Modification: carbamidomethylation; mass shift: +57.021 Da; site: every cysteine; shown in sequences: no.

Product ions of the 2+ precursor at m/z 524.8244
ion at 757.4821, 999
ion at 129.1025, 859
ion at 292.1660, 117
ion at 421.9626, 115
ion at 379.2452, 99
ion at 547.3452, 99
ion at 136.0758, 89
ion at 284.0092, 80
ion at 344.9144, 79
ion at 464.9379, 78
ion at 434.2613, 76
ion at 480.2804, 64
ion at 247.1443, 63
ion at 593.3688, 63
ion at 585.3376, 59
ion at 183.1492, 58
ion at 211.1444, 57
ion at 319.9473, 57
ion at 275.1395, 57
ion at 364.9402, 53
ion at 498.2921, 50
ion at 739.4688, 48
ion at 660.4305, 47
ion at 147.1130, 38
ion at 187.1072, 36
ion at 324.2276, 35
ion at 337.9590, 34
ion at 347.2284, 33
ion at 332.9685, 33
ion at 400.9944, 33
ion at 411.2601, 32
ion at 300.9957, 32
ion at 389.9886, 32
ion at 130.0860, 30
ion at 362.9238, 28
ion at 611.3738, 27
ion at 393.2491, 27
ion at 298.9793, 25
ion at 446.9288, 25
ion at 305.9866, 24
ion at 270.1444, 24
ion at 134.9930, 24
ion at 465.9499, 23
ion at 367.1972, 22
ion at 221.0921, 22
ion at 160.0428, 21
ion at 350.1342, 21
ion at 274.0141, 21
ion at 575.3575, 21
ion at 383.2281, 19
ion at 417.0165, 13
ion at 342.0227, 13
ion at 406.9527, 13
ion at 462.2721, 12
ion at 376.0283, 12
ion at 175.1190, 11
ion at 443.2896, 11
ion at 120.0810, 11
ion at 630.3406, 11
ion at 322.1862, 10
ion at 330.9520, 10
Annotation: 147.1130 [y_1 +K], 347.2284 [y_3 +SI], 434.2613 [y_4 +S], 547.3452 [y_5 +L], 660.4305 [y_6 +L], 757.4821 [y_7 +P], 379.2452 [y_7++], 443.2896 [y_8++ +K], 292.1660 [b_2 +YK], 129.1025 [y_1-H2O], 130.0860 [y_1-NH3], 739.4688 [y_7-H2O], 275.1395 [b_2-NH3], 183.1492 [internal PL-CO], 211.1444 [internal PL], 324.2276 [internal PLL], 411.2601 [internal PLLS], 498.2921 [internal PLLSS], 611.3738 [internal PLLSSI], 136.0758 [imm Y]
Top candidate: YKPLLSSIK, probability 0.99
Mods: none | Mass error: +1.3 ppm | Explained intensity: 68% | Backbone bonds with an ion: 7 of 8 | From protein: Translin-associated factor X-interacting protein 1 (TSNAXIP1, Q2TAA8) | Order taken from the database: S7-I8

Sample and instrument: Source organism: Homo sapiens. Dissociation method: HCD.